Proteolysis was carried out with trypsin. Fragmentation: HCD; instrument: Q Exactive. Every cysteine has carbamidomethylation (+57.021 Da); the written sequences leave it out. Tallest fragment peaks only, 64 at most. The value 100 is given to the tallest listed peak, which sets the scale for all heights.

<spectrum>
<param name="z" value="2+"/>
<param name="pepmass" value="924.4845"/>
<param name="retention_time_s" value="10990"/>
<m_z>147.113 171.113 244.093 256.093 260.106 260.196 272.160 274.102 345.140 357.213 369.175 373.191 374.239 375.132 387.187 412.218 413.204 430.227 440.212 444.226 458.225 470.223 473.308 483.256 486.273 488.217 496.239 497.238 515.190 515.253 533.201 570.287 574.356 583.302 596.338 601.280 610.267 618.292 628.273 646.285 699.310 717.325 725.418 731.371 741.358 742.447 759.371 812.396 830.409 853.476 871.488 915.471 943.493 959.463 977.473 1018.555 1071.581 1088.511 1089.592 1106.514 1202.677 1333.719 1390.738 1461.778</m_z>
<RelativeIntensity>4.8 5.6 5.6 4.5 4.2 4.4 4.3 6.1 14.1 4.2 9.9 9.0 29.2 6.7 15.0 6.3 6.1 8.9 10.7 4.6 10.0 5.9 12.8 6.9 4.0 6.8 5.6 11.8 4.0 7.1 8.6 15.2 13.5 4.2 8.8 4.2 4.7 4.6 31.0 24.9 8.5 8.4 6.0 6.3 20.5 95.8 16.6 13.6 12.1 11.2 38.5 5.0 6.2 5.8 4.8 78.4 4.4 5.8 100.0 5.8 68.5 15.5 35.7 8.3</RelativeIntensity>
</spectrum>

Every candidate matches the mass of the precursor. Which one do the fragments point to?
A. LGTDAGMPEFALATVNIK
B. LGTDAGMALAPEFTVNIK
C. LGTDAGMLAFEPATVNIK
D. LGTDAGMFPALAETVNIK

Result: C, LGTDAGMLAFEPATVNIK. Counting the matched b and y ions gives 15 for A, 18 for B, 22 for C and 15 for D.

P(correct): 99%
Fragment annotation:
y10	1089.592
y7	742.447
y9	1018.555
y11	1202.677
y8	871.488
y13	1390.738
b7-18	628.273
y3	374.239
b7	646.285
b8-18	741.358
b8	759.371
y12	1333.719
b4	387.187
internal-GTDA	345.140
b9-18	812.396
y5	574.356
y4	473.308
b9	830.409
b6-18	497.238
y8-18	853.476
b5-18	440.212
b5	458.225
b4-18	369.175
internal-AGML	373.191
a5	430.227
internal-PATVNI	596.338
y14	1461.778
internal-PATVN	483.256
internal-DAGM	375.132
a8	731.371
internal-GTD	274.102
y7-17	725.418
b11-18	1088.511
b11	1106.514
b10-18	959.463
b2	171.113
internal-DAG	244.093
precursor-18^2+	915.471
y1	147.113
b10	977.473
a7	618.292
internal-GTD-18	256.093
y10-18	1071.581
y2	260.196
b3	272.160
y3-17	357.213
internal-AGM	260.106